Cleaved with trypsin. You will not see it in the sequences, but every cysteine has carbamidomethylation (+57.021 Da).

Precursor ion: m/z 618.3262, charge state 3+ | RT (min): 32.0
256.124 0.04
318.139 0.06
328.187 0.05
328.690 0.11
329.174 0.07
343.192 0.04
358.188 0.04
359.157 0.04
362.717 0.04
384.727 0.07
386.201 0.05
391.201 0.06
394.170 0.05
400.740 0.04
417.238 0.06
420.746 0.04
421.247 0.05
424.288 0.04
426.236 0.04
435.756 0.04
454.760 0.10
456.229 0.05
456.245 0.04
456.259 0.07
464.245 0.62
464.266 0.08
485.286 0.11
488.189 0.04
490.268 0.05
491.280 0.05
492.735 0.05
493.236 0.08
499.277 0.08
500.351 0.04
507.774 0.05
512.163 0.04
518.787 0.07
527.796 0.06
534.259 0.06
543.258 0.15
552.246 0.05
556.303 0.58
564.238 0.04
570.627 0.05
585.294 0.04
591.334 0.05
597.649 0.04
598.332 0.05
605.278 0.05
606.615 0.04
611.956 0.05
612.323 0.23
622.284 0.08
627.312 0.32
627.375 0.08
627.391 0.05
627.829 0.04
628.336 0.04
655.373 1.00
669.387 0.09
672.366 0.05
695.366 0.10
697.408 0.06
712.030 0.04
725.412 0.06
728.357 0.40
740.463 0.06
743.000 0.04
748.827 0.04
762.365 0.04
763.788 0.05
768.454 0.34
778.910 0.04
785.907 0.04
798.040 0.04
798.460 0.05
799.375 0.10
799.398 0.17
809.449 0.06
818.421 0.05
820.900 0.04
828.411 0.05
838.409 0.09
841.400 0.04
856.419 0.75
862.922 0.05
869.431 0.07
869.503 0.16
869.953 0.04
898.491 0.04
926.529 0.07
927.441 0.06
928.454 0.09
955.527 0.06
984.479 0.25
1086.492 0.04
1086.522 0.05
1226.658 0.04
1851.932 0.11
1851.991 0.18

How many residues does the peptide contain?
19 residues.

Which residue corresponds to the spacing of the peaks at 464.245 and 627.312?
It works out to 163.067, which fits tyrosine (Y) (residue mass 163.063).

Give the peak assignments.
318.139	internal PYG
328.187	b7++
329.174	b3+
343.192	internal LTGA
384.727	b8++
386.201	internal KEAG
391.201	y7-H2O++
454.760	b10-H2O++
464.245	y4+
490.268	b11-H2O++
492.735	y10++
499.277	b11++
518.787	b12-H2O++
527.796	b12++
534.259	y11-H2O++
543.258	y11++
556.303	b6+
612.323	precursor-H2O+++
627.312	y5+
627.375	a7+
655.373	b7+
695.366	b15++
728.357	y6+
740.463	a8+
768.454	b8+
799.398	y7+
818.421	y17-H2O++
838.409	y8-H2O+
856.419	y8+
869.503	b9+
926.529	b10+
927.441	y9+
984.479	y10+
1226.658	b14+

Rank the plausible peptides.
AKEAGVVLTGAGATYPYGK [firm, 99%]

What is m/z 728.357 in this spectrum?
m/z 728.357 is due to y6+, that is, the last 6 residues (TYPYGK), charge 1+.